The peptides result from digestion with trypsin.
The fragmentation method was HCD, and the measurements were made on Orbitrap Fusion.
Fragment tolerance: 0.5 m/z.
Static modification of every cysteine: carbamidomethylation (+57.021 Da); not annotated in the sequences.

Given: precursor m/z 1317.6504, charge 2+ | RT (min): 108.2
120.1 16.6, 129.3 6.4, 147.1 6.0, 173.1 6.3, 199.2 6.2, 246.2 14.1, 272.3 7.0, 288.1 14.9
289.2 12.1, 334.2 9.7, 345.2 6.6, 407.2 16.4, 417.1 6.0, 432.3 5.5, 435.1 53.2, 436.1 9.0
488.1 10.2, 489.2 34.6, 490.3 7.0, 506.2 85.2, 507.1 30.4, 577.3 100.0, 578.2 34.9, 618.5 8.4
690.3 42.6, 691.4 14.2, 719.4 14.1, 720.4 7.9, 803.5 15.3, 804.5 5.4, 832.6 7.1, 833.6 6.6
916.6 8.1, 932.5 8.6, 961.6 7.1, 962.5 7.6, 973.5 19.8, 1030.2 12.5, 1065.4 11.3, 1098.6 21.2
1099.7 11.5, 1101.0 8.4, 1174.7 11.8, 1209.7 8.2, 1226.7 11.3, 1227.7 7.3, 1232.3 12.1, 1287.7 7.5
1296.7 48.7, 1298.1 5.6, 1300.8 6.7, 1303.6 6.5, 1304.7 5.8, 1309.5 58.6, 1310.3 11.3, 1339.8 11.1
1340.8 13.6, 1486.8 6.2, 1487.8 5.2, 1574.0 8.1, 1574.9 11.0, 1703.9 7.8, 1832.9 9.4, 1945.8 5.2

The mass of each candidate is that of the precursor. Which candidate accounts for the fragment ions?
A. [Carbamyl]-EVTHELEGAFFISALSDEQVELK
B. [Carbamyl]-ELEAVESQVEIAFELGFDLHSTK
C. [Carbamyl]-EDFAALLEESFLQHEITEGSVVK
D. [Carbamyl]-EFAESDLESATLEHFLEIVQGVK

The answer is C, [Carbamyl]-EDFAALLEESFLQHEITEGSVVK.

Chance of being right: 90%
Fragment annotation: 120.1 [F immonium] | 147.1 [y(1)] | 173.1 [b(1)] | 246.2 [y(2)] | 288.1 [b(2)] | 345.2 [y(3)] | 407.2 [a(3)] | 417.1 [b(3)-H2O] | 432.3 [y(4)] | 435.1 [b(3)] | 436.1 [b(3) isotope] | 488.1 [b(4)-H2O] | 489.2 [y(5)] | 490.3 [y(5) isotope] | 506.2 [b(4)] | 507.1 [b(4) isotope] | 577.3 [b(5)] | 578.2 [b(5) isotope] | 618.5 [y(6)] | 690.3 [b(6)] | 691.4 [b(6) isotope] | 719.4 [y(7)] | 720.4 [y(7) isotope] | 803.5 [b(7)] | 804.5 [b(7) isotope] | 832.6 [y(8)] | 916.6 [y(16)²⁺] | 932.5 [b(8)] | 961.6 [y(9)] | 1065.4 [y(19)²⁺] | 1098.6 [y(10)] | 1099.7 [y(10) isotope] | 1101.0 [y(20)²⁺] | 1209.7 [y(11)-NH3] | 1226.7 [y(11)] | 1227.7 [y(11) isotope] | 1309.5 [precursor-NH3²⁺] | 1339.8 [y(12)] | 1486.8 [y(13)] | 1487.8 [y(13) isotope] | 1574.0 [y(14)]